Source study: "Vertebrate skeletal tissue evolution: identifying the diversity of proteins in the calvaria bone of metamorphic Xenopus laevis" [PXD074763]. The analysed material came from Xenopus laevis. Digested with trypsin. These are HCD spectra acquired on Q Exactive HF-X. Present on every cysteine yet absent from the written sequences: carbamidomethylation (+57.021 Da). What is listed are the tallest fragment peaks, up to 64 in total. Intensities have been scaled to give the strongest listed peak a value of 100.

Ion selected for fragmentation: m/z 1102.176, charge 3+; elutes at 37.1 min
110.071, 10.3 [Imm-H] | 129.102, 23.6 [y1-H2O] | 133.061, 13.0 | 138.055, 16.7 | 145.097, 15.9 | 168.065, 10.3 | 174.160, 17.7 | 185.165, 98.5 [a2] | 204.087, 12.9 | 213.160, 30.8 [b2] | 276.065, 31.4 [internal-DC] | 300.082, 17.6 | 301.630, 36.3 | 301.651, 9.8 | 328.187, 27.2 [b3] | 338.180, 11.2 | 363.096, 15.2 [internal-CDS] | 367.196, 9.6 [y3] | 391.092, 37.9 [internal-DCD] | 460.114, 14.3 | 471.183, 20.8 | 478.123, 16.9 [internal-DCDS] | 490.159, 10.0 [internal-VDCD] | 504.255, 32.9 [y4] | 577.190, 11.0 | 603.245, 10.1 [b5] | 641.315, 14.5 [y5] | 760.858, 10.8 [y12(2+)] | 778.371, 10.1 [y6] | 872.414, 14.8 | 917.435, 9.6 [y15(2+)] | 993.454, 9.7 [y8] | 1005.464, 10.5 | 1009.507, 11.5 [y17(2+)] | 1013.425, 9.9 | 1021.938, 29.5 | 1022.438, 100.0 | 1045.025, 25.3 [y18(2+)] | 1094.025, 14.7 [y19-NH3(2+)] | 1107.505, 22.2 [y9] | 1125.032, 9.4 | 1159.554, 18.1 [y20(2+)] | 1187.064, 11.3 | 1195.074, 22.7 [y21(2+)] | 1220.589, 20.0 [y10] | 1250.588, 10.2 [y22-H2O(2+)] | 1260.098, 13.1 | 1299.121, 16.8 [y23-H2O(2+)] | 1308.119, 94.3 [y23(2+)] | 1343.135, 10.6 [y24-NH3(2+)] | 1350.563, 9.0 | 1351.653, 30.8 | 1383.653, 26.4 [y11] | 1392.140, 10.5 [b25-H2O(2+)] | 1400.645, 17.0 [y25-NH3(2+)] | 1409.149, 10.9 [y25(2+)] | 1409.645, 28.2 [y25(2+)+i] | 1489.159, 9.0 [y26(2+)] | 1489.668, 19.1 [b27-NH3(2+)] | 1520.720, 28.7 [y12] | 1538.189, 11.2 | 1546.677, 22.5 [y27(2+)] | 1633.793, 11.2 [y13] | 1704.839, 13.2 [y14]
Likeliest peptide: IVDCDSPEANDAALEALHYINTNHHHGYK (99%)
Modifications: only the fixed ones; Chemical formula: C142H210N42O48S; Intensity explained: 66%; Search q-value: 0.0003; Measured neutral mass: 3303.506 Da